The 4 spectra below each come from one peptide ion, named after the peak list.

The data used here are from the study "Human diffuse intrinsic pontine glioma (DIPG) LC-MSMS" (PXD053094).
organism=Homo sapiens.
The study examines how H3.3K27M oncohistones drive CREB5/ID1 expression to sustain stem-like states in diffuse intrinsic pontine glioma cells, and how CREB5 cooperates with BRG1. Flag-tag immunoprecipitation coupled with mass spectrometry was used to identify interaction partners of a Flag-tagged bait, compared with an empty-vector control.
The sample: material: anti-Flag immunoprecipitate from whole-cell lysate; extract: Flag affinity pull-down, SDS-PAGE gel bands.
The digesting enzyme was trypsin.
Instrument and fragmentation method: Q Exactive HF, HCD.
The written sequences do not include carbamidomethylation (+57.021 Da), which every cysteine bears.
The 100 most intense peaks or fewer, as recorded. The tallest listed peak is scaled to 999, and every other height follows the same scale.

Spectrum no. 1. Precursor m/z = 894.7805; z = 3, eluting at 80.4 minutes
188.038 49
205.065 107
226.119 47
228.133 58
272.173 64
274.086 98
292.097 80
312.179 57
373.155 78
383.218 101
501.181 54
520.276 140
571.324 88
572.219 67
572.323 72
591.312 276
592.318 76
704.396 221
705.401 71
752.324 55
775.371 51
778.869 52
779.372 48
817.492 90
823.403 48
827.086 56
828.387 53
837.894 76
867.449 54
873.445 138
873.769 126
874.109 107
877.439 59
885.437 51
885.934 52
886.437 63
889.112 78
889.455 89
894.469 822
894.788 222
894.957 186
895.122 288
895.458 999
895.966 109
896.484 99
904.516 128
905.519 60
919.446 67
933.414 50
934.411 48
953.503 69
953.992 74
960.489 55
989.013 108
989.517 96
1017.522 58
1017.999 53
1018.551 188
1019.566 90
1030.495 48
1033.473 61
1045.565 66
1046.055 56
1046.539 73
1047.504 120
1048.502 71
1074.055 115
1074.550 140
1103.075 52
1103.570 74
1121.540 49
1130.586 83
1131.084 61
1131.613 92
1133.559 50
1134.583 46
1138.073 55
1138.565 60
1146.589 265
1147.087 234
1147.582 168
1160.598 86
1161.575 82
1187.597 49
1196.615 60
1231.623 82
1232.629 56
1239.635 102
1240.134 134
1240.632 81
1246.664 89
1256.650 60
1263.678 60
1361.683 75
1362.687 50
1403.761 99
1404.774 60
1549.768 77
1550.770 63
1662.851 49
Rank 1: GM(ox)SVSDLADKLSTDDLNSLIAHAHR, 99%
Bond coverage: 19 of 24
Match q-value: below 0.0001
Fragment assignments:
312.18: y2
383.22: y3
520.28: y4
591.31: y5
704.40: y6
817.49: y7
904.52: y8
1018.55: y9
1246.66: y11
1361.68: y12
1549.77: y14
1662.85: y15
953.50: y17++
989.01: y18++
1045.57: y19++
1103.08: y20++
1146.59: y21++
1239.64: y23++
205.07: b2
292.10: b3
1133.56: b11
933.41: b18++
823.40: y15-NH3++
1138.07: y21-NH3++
1187.60: y22-NH3++
274.09: b3-H2O
373.16: b4-H2O
873.45: prec-CH4SO+++
228.13: internal-LN
592.32: y5 13C
705.40: y6 13C
905.52: y8 13C
989.52: y18++ 13C
1103.57: y20++ 13C
1138.57: y21-NH3++ 13C
1147.09: y21++ 13C
1147.58: y21++ 13C2
1240.13: y23++ 13C
1240.63: y23++ 13C2
1362.69: y12 13C
1550.77: y14 13C

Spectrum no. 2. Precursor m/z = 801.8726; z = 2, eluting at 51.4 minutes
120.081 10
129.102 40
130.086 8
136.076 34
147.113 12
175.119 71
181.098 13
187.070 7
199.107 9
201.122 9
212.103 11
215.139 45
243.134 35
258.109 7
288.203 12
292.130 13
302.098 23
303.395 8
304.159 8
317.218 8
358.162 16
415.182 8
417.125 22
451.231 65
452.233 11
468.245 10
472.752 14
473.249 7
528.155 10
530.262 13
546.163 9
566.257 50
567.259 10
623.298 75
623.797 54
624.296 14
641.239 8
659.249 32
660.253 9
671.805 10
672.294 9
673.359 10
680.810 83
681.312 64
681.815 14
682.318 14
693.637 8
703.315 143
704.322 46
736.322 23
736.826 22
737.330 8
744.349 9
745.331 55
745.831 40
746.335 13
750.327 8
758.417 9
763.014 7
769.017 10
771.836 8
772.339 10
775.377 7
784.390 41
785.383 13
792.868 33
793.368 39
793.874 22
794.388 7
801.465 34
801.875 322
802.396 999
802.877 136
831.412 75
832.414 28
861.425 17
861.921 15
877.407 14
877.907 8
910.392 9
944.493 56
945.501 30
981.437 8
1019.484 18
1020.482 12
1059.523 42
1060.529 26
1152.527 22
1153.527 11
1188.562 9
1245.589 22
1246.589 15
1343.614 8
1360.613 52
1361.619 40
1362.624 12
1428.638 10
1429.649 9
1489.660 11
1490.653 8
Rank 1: IEDGEDLKHDFER, 99%
Bond coverage: 12 of 12
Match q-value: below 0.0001
Fragment assignments:
175.12: y1
304.16: y2
451.23: y3
566.26: y4
703.32: y5
831.41: y6
944.49: y7
472.75: y7++
1059.52: y8
530.26: y8++
1188.56: y9
1245.59: y10
623.30: y10++
1360.61: y11
680.81: y11++
1489.66: y12
745.33: y12++
243.13: b2
358.16: b3
415.18: b4
659.25: b6
772.34: b7
1152.53: b10
1428.64: b12
671.81: y11-H2O++
672.29: y11-NH3++
736.32: y12-H2O++
641.24: b6-H2O
1019.48: b9-H2O
215.14: a2
792.87: prec-H2O++
793.37: prec-NH3++
801.88: prec++
187.07: internal-GE
302.10: internal-EDG
417.13: internal-DGED
120.08: immonium F
452.23: y3 13C
567.26: y4 13C
623.80: y10++ 13C
624.30: y10++ 13C2
660.25: b6 13C
681.31: y11++ 13C
681.82: y11++ 13C2
682.32: y11++ 13C3
704.32: y5 13C
736.83: y12-H2O++ 13C
737.33: y12-H2O++ 13C2
745.83: y12++ 13C
746.34: y12++ 13C2
793.87: prec-NH3++ 13C
832.41: y6 13C
945.50: y7 13C
1020.48: b9-H2O 13C
1060.53: y8 13C
1153.53: b10 13C
1246.59: y10 13C
1361.62: y11 13C
1362.62: y11 13C2
1429.65: b12 13C
1490.65: y12 13C

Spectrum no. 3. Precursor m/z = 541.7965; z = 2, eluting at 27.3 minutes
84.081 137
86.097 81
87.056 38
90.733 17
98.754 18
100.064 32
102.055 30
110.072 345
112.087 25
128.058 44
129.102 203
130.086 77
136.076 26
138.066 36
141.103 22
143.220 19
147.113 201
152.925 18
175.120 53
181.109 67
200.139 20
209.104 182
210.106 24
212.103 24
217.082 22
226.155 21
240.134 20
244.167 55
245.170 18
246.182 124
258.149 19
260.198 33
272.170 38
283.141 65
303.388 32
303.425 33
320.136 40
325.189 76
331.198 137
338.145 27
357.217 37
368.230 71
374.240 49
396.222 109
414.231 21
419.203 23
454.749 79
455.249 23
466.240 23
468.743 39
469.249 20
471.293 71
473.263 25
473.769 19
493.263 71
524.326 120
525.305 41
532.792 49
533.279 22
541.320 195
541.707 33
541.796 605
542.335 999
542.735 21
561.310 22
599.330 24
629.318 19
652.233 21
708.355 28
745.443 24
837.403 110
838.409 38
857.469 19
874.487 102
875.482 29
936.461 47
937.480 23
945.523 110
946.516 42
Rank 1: HAEKIEEVK, 99%
Bond coverage: 7 of 8
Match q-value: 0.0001
Fragment assignments:
147.11: y1
246.18: y2
745.44: y6
874.49: y7
945.52: y8
473.26: y8++
209.10: b2
338.15: b3
466.24: b4
708.36: b6
837.40: b7
419.20: b7++
936.46: b8
468.74: b8++
129.10: y1-H2O
130.09: y1-NH3
357.22: y3-H2O
599.33: y5-H2O
857.47: y7-NH3
320.14: b3-H2O
561.31: b5-H2O
181.11: a2
532.79: prec-H2O++
533.28: prec-NH3++
541.80: prec++
84.08: immonium K-NH3
86.10: immonium L/I
102.06: immonium E
110.07: immonium H
210.11: b2 13C
469.25: b8++ 13C
473.77: y8++ 13C
838.41: b7 13C

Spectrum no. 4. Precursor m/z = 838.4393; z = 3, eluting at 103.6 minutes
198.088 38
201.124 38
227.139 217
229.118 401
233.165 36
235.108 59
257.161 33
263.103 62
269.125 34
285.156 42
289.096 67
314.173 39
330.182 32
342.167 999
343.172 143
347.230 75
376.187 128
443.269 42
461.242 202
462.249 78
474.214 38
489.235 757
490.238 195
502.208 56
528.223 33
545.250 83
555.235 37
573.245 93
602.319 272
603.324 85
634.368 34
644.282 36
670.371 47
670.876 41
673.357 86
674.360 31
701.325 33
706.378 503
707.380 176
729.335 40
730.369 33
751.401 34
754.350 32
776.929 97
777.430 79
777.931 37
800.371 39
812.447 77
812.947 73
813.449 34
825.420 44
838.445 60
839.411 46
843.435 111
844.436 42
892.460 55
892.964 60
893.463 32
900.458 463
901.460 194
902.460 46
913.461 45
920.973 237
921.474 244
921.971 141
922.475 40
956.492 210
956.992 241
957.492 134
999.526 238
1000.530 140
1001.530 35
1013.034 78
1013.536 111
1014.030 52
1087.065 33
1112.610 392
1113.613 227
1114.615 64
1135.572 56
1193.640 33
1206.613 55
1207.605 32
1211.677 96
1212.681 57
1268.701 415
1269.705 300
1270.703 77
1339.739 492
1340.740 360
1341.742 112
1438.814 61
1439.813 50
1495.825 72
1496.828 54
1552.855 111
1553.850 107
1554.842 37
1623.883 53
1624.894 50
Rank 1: (ac)-ALDFLAGCAGGVAGVLVGHPFDTVK, 99%
Bond coverage: 19 of 24
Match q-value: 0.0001
Fragment assignments:
347.23: y3
706.38: y6
843.44: y7
900.46: y8
999.53: y9
1112.61: y10
1211.68: y11
1268.70: y12
1339.74: y13
670.37: y13++
1438.81: y14
1495.83: y15
1552.86: y16
776.93: y16++
1623.88: y17
812.45: y17++
892.46: y18++
920.97: y19++
956.49: y20++
1013.03: y21++
227.14: b2
342.17: b3
489.24: b4
602.32: b5
673.36: b6
825.42: y7-H2O
1135.57: y23-NH3++
314.17: a3
461.24: a4
201.12: internal-TV
229.12: internal-LD
235.11: internal-DF-CO
263.10: internal-DF
285.16: internal-AGGV
289.10: internal-AGC
376.19: internal-LDF
343.17: b3 13C
462.25: a4 13C
490.24: b4 13C
603.32: b5 13C
670.88: y13++ 13C
674.36: b6 13C
707.38: y6 13C
777.43: y16++ 13C
777.93: y16++ 13C2
812.95: y17++ 13C
813.45: y17++ 13C2
844.44: y7 13C
892.96: y18++ 13C
893.46: y18++ 13C2
901.46: y8 13C
902.46: y8 13C2
921.47: y19++ 13C
921.97: y19++ 13C2
922.48: y19++ 13C3
956.99: y20++ 13C
957.49: y20++ 13C2
1000.53: y9 13C
1001.53: y9 13C2
1013.54: y21++ 13C
1014.03: y21++ 13C2
1113.61: y10 13C
1114.62: y10 13C2
1212.68: y11 13C
1269.71: y12 13C
1270.70: y12 13C2
1340.74: y13 13C
1341.74: y13 13C2
1439.81: y14 13C
1496.83: y15 13C
1553.85: y16 13C
1554.84: y16 13C2
1624.89: y17 13C